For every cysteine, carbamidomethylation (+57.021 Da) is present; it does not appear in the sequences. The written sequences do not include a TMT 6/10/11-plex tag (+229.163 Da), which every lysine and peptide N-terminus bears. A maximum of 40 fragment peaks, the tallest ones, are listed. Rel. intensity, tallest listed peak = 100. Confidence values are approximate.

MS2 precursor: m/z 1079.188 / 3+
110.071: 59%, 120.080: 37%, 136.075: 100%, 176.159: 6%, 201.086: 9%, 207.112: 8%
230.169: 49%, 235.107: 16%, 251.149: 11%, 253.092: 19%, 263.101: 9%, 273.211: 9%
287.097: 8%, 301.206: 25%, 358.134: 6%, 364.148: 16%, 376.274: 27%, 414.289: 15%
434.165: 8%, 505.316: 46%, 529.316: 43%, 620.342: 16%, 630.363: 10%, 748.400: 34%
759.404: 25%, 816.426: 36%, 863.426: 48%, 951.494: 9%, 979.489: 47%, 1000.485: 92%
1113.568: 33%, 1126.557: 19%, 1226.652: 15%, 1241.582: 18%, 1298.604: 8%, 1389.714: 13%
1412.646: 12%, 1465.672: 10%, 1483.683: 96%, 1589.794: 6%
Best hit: AIDTEGYFDGNAYAEYLLHDQDEK
How sure: high
Lower-ranked matches: none in contention
Mods: only the fixed ones
Intensity explained: 99%
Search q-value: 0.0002
From protein: Neurexin-4 (NEMVEDRAFT_v1g240263, A7RRW5)
Location: 51-74
Taxon: Nematostella vectensis
Order not shown by the fragments: A14-E15
Explained peaks: {"376.274": "y1", "505.316": "y2", "620.342": "y3", "748.400": "y4", "863.426": "y5", "1000.485": "y6", "1113.568": "y7", "1226.652": "y8", "1389.714": "y9", "1589.794": "y11", "301.206": "b1", "414.289": "b2", "529.316": "b3", "630.363": "b4", "759.404": "b5", "816.426": "b6", "979.489": "b7", "1126.557": "b8", "1241.582": "b9", "1298.604": "b10", "1412.646": "b11", "1483.683": "b12", "1465.672": "b12-H2O", "273.211": "a1", "951.494": "a7", "201.086": "internal AE", "207.112": "internal AY-CO", "235.107": "internal AY", "251.149": "internal LH", "253.092": "internal HD", "263.101": "internal FD", "287.097": "internal DGN", "358.134": "internal DGNA", "364.148": "internal YAE", "434.165": "internal FDGN", "110.071": "imm H", "120.080": "imm F", "136.075": "imm Y", "230.169": "tag ion"}

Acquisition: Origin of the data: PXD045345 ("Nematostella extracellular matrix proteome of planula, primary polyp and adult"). This one is from Nematostella vectensis. The study defines the extracellular matrix proteome (matrisome) of the sea anemone Nematostella vectensis and how it changes across life stages. Decellularized mesoglea from planula larvae (3 dpf), primary polyps (10 dpf) and adults was analysed in biological triplicates by TMT9plex quantitative proteomics with high pH fractionation. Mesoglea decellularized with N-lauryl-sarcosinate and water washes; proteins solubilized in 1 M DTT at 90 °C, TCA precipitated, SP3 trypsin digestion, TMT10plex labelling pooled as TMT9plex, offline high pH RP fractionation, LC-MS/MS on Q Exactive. Sample details: material: decellularized mesoglea (extracellular matrix). Proteolysis was carried out with trypsin. The data come from Q Exactive.